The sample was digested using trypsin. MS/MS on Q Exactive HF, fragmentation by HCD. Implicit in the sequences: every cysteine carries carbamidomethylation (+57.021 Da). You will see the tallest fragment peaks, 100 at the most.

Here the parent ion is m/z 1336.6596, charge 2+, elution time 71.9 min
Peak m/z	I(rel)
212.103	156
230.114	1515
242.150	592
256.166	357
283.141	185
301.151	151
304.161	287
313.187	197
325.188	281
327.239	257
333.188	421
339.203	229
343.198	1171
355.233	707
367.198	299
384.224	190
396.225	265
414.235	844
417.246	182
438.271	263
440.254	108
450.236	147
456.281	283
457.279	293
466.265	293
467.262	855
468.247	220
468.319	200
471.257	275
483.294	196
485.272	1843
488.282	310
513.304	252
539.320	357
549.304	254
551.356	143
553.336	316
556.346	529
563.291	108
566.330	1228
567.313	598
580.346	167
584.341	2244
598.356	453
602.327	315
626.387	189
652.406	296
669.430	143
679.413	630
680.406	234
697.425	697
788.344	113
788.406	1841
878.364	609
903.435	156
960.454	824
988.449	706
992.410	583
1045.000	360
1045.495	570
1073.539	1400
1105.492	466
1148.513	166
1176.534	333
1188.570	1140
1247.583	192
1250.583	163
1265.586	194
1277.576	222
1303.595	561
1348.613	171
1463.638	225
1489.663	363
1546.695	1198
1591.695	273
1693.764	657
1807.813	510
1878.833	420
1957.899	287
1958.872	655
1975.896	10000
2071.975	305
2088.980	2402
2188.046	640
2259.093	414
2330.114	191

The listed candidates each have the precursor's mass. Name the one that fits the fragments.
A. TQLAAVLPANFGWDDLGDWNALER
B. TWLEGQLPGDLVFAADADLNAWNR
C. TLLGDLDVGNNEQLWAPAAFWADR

A: TQLAAVLPANFGWDDLGDWNALER.

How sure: secure, 99%
Peak identities: y2+ (304.16) | y3+ (417.25) | y4+ (488.28) | y5+ (602.33) | y6+ (788.41) | y7+ (903.44) | y8+ (960.45) | y9+ (1073.54) | y10+ (1188.57) | y11+ (1303.60) | y12+ (1489.66) | y13+ (1546.70) | y14+ (1693.76) | y15+ (1807.81) | y16+ (1878.83) | y17+ (1975.90) | y17++ (988.45) | y18+ (2088.98) | y18++ (1045.00) | y19+ (2188.05) | y20+ (2259.09) | y21+ (2330.11) | b2+ (230.11) | b3+ (343.20) | b4+ (414.24) | b5+ (485.27) | b6+ (584.34) | b7+ (697.43) | y4-NH3+ (471.26) | y17-H2O+ (1957.90) | y17-NH3+ (1958.87) | b2-H2O+ (212.10) | b3-H2O+ (325.19) | b4-H2O+ (396.23) | b5-H2O+ (467.26) | b5-NH3+ (468.25) | b6-H2O+ (566.33) | b6-NH3+ (567.31) | b7-H2O+ (679.41) | a5+ (457.28) | a6+ (556.35) | a7+ (669.43) | internal QL (242.15) | internal LAA (256.17) | internal PAN (283.14) | internal QLA (313.19) | internal LAAV (355.23) | internal QLAA (384.22) | y18++ isotope (1045.50)